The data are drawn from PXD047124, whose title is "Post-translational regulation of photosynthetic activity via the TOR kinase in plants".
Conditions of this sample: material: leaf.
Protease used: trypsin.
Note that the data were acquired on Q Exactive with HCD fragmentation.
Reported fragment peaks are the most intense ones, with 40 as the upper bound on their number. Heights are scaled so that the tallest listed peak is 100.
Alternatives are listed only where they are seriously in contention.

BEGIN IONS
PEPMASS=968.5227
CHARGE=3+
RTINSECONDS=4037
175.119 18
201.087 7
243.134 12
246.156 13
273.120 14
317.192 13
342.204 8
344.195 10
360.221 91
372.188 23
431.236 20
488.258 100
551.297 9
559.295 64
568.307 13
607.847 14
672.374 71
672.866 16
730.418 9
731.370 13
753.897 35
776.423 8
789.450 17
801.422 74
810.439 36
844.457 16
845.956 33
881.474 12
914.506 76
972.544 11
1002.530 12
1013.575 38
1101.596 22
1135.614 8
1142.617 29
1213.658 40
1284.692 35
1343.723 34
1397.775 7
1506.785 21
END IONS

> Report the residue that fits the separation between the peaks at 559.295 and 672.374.
Gap: 113.079 | Match: leucine or isoleucine (L/I) | Residue mass: 113.084

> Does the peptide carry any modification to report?
No modifications to list.

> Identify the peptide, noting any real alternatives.
VGSGAPVYLSAVLEYLAAEVLELAGNAAR
Match probability: 99%
Competing matches: -

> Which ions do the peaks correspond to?
y1 175.119
internal-AE 201.087
internal-LE 243.134
y2 246.156
internal-GSGA 273.120
y3 317.192
internal-VLE 342.204
a5 344.195
b5 372.188
y4 431.236
y5 488.258
y6 559.295
b7 568.307
y7 672.374
b8 731.370
y8 801.422
b9 844.457
y9 914.506
b11 1002.530
y10 1013.575
b12 1101.596
y11 1142.617
y12 1213.658
y13 1284.692
b14 1343.723
y14 1397.775
b15 1506.785